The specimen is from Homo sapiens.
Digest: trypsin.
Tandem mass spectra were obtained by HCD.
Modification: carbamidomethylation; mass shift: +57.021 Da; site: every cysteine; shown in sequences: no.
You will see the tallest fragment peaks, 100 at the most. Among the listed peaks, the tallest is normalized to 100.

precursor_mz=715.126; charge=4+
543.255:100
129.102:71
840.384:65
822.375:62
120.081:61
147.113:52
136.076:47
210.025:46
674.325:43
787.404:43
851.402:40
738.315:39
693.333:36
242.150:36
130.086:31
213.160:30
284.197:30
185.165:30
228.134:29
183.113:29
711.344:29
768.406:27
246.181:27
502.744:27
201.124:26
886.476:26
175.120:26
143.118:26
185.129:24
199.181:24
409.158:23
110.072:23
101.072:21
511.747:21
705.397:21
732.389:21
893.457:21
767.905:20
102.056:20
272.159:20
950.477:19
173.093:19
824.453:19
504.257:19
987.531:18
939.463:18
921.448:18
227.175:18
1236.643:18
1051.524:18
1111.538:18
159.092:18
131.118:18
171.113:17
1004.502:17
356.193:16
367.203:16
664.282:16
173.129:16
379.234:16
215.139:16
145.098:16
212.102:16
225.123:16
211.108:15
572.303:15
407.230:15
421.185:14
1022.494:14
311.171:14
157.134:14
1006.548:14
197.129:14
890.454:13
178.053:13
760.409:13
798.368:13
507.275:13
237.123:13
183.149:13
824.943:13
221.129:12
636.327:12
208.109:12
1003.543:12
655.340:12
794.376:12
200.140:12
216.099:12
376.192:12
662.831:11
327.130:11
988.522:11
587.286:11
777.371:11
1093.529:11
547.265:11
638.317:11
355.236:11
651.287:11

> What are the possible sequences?
[Acetyl]-SVRPNDEVTAVLAVQTELKECMVVK
Confidence: 0.99

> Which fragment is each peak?
147.11: y1
246.18: y2
173.13: y3++
636.33: y5
893.46: y7
1006.55: y8
1236.64: y10
732.39: y12++
767.91: y13++
824.45: y14++
711.34: b6
840.38: b7
939.46: b8
1111.54: b10
129.10: y1-H2O
130.09: y1-NH3
988.52: y8-H2O
674.33: y11-NH3++
211.11: b2-H2O
367.20: b3-H2O
693.33: b6-H2O
822.38: b7-H2O
921.45: b8-H2O
1022.49: b9-H2O
511.75: b9-H2O++
1093.53: b10-H2O
547.27: b10-H2O++
102.06: a1
201.12: a2
272.16: internal VTA
284.20: internal AVL
327.13: internal PND
355.24: internal AVLA
101.07: immonium Q
768.41: y13++ 13C